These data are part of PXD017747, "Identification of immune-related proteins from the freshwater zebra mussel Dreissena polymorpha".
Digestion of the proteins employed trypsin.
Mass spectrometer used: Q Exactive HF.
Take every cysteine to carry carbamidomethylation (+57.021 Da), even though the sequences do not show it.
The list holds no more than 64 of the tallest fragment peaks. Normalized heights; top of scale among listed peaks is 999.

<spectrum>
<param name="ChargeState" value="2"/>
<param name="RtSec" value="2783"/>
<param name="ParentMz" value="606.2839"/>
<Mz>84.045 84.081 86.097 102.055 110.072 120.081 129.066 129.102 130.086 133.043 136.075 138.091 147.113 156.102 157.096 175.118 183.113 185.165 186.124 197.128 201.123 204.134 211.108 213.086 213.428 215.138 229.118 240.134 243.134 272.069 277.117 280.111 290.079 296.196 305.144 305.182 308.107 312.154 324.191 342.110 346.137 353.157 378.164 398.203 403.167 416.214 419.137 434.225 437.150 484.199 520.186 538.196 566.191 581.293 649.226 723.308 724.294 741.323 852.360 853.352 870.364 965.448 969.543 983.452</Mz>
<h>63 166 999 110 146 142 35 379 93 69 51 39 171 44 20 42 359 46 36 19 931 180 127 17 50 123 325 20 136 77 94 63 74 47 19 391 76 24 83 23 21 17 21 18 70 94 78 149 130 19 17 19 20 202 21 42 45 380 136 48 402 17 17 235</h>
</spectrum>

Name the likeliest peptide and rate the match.
EVIECFETGK
Est. probability: 0.99

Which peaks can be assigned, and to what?
imm L/I (86.10), a2 (201.12), y7 (870.36), y3 (305.18), y6 (741.32), y1-H2O (129.10), b2 (229.12), y8 (983.45), y5 (581.29), y2 (204.13), y1 (147.11), imm K-NH3 (84.08), y4 (434.23), imm F (120.08), internal IE (243.13), y7-H2O (852.36), internal ECF (437.15), b2-H2O (211.11), internal IE-CO (215.14), a1 (102.06), y4-H2O (416.21), internal FE (277.12), y1-NH3 (130.09), b3-H2O (324.19), internal ECF-H2O (419.14), internal EC-H2O (272.07), internal CF (308.11), internal EC (290.08), internal IEC (403.17), imm C(cam) (133.04), imm E-H2O (84.05), internal CF-CO (280.11), y6-NH3 (724.29), y6-H2O (723.31), y2-H2O (186.12), internal FET (378.16), internal ECFE (566.19), internal CFET (538.20), y8-H2O (965.45)

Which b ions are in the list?
b2.